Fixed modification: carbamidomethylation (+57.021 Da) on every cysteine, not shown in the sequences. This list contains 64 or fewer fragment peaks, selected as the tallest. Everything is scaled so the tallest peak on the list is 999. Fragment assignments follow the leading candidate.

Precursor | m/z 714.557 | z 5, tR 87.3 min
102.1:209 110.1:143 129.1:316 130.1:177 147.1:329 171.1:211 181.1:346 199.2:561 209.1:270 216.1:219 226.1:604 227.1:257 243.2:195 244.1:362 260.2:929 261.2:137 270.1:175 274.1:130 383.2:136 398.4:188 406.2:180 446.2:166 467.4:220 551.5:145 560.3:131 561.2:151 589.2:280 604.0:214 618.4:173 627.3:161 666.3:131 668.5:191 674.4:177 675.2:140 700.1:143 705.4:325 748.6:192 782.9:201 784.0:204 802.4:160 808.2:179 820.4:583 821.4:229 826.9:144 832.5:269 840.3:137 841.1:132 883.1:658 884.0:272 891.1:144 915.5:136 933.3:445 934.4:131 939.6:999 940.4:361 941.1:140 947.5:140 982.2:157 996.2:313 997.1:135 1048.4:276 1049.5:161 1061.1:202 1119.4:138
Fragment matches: y1 +K (147.1), y2 +L (260.2), y5 +KDD (618.4), y6 +S (705.4), y7 +D (820.4), y8++ +I (467.4), y9 +D (1048.4), y11++ +SA (604.0), y12++ +E (668.5), y26+++ (982.2), b2 +EN (244.1), b19++ (1061.1), y1-H2O (129.1), y2-NH3 (243.2), y7-H2O (802.4), b2-H2O (226.1), a1 (102.1), a2 (216.1), y10++ or b10-H2O++ (560.3), imm(H) (110.1), y7 13C (821.4), y9 13C (1049.5)
Best candidate: ENPTALFHQVCGDRPATLLLESADIDSKDDLK (0.90)
Chemical formula: C153H246N42O54S
Matched intensity: 39%
Bonds covered: 12 of 31
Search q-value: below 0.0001
Measured neutral mass: 3567.749 Da
Order taken from the database: E1-N2, P3-L6, F7-L19, S22-A23, K28-D30

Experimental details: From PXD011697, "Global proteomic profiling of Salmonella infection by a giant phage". Sample origin: Salmonella phage SPN3US. Sample conditions: material: cells; medium: M9CA medium with glucose. Enzyme: trypsin. Mass spectrometer: Orbitrap Fusion Lumos. Fragment masses are of low resolution, good to about 0.5 m/z.